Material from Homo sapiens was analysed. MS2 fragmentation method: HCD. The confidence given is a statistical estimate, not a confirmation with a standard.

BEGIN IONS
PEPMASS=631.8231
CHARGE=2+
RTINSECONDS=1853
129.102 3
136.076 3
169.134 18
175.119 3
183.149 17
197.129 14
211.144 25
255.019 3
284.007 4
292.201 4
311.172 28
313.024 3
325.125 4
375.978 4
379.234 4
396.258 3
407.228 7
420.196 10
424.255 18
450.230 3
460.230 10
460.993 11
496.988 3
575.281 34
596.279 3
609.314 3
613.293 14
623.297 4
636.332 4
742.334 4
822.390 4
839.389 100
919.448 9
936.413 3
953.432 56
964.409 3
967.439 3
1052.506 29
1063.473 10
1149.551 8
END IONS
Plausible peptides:
1. LPVNPEYSSTR, probability 99%
Chemical formula: C55H87N15O19
Monoisotopic mass: 1261.6303 Da
Order taken from the database: S8-T10
Annotation: y7 = 839.389; y8 = 953.432; y10 2+ = 575.281; y9 = 1052.506; int(PVN) = 311.172; b2 = 211.144; b4 = 424.255; int(PV-CO) = 169.134; a2 = 183.149; int(PV) = 197.129; y5 = 613.293; y7 2+ = 420.196; y10 = 1149.551; b4-NH3 = 407.228; y6 = 742.334; b3-H2O = 292.201; y4 = 450.230; y8-NH3 = 936.413; imm. Y = 136.076; a4 = 396.258; y1 = 175.119